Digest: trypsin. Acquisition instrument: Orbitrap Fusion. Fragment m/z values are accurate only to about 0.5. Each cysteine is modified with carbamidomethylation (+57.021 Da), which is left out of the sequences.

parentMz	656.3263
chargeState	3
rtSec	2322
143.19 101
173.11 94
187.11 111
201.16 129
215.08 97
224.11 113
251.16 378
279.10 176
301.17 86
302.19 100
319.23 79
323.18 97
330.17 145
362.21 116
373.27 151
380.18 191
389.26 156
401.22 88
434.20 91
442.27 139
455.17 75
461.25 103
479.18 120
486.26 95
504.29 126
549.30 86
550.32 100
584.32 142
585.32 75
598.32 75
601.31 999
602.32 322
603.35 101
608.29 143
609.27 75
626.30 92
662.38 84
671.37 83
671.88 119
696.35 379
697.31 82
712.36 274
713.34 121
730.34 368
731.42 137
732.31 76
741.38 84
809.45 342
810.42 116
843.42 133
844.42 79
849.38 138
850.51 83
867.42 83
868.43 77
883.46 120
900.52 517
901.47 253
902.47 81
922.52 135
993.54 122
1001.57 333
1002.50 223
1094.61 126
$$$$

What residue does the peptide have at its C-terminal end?
Lysine (K).

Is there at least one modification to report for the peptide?
The answer is no.

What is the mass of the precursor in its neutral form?
From (m/z − 1.00728) × 3 we get 1965.957 Da.

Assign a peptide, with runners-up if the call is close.
MFTVFPGSVTGIEPDNQK, almost certain, 99%

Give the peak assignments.
a_2 251.16, b_2 279.10, y_5++ 301.17, b_3-H2O or b_6++ 362.21, b_3 380.18, y_3 389.26, b_4-H2O 461.25, b_4 479.18, y_4-H2O 486.26, y_4 504.29, y_5-NH3 584.32, a_5 598.32, y_5 601.31, y_5 M+1 602.32, b_5-H2O 608.29, b_5-H2O M+1 609.27, b_5 626.30, y_13++ 671.37, y_6-H2O 712.36, y_6 730.34, y_6 M+1 731.42, y_7 843.42, y_7 M+1 844.42, b_8-H2O 849.38, b_8-H2O M+1 850.51, b_8 867.42, y_8-NH3 883.46, y_8 900.52, y_8 M+1 901.47, y_9 1001.57, y_9 M+1 1002.50